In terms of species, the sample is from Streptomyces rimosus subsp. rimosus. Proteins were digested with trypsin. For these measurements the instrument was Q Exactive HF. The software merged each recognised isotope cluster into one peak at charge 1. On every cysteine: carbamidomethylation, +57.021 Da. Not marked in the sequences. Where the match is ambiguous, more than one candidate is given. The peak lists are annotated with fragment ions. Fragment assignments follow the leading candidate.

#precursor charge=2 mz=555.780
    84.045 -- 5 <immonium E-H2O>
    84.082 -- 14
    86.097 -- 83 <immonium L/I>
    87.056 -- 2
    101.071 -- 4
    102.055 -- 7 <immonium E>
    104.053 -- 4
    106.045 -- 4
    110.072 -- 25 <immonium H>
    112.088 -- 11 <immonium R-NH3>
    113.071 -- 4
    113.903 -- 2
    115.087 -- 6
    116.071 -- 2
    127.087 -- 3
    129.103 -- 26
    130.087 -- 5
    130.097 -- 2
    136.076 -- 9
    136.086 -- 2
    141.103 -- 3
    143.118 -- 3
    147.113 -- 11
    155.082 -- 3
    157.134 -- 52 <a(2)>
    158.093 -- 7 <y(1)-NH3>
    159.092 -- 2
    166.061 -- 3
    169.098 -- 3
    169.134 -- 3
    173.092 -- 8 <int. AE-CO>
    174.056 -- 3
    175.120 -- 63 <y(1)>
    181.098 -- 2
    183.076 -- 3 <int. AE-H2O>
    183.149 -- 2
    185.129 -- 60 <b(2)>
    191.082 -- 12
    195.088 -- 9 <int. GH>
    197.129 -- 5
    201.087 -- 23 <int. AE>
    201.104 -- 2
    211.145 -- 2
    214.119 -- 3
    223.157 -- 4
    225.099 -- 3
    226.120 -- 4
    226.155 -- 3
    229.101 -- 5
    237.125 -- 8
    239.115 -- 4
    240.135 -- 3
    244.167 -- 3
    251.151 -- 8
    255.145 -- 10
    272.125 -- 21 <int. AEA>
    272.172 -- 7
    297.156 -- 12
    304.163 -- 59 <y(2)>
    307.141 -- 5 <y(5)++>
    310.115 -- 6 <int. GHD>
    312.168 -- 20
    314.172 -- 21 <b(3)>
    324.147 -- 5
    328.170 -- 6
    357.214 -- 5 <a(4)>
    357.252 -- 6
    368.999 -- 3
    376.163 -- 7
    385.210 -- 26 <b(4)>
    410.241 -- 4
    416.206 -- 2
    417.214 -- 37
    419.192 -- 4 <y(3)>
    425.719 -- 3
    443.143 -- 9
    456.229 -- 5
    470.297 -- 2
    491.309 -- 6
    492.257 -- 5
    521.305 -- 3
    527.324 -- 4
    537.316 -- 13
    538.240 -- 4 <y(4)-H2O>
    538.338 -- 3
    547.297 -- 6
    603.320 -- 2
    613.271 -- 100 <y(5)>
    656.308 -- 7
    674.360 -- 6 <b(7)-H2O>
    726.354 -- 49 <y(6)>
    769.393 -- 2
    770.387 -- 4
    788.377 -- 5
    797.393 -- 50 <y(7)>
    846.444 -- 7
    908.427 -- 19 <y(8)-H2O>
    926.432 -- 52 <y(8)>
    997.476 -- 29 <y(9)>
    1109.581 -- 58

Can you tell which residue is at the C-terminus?
Arginine, written R.

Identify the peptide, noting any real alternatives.
1. LAEAIGHDER (confidence 0.99)

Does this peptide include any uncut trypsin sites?
There are none.